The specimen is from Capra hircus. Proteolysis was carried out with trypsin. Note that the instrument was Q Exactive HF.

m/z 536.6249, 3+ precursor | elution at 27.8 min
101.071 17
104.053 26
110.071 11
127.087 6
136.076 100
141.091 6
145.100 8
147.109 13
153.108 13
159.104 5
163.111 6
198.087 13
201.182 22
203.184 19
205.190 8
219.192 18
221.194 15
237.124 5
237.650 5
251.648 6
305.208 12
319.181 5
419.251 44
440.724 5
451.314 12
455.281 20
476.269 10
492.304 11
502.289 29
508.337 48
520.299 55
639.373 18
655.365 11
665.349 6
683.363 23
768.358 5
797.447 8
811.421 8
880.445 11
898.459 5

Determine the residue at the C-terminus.
Residue: lysine (K).

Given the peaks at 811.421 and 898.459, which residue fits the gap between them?
The separation is 87.038, consistent with serine (S) at residue mass 87.032.

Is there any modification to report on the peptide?
Yes, the peptide bears an iTRAQ 8-plex tag on the N-terminus and an iTRAQ 8-plex tag on K9.

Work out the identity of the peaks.
136.08 = imm(Y), 520.30 = b2, 508.34 = y2, 419.25 = b1, 502.29 = b2-H2O, 104.05 = imm(M), 683.36 = b3, 639.37 = y3, 101.07 = imm(Q), 451.31 = y1, 305.21 = cleaved tag, 880.45 = b5-H2O, 655.37 = a3, 492.30 = a2, 811.42 = b4, 797.45 = y5, 665.35 = b3-H2O, 898.46 = b5

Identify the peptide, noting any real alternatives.
1. [+304.2054]-NTYQSAMGK[+304.2054] | 0.99